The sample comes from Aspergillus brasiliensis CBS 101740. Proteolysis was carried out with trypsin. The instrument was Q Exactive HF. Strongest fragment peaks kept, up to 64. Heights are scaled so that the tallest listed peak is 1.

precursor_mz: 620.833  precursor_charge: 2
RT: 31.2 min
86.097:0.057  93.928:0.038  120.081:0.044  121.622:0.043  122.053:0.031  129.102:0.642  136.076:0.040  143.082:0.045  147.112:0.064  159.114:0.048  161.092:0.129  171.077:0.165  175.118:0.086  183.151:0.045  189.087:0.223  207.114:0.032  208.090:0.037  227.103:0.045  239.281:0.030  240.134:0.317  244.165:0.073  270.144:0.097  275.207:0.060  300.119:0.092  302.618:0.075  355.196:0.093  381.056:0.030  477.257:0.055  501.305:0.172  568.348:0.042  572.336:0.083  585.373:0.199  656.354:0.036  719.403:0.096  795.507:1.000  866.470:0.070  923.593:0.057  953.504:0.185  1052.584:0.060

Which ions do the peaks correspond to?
{"y1": 147.112, "y2": 275.207, "y4": 501.305, "y5": 572.336, "y6": 719.403, "y7": 866.470, "y8": 953.504, "y8++": 477.257, "y9": 1052.584, "b2": 189.087, "y1-H2O": 129.102, "b2-H2O": 171.077, "b3-H2O": 270.144, "a2": 161.092, "int PEK": 355.196, "immonium F": 120.081}

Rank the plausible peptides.
TSVSFFAPEKK
Reliability: 99%
Alternative assignments: none

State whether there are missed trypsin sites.
1, located after K10.

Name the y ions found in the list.
y1, y2, y4, y5, y6, y7, y8 and y9.

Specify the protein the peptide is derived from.
Eukaryotic translation initiation factor 3 subunit B (PRT1, A0A1L9UT52), residues 490 to 500.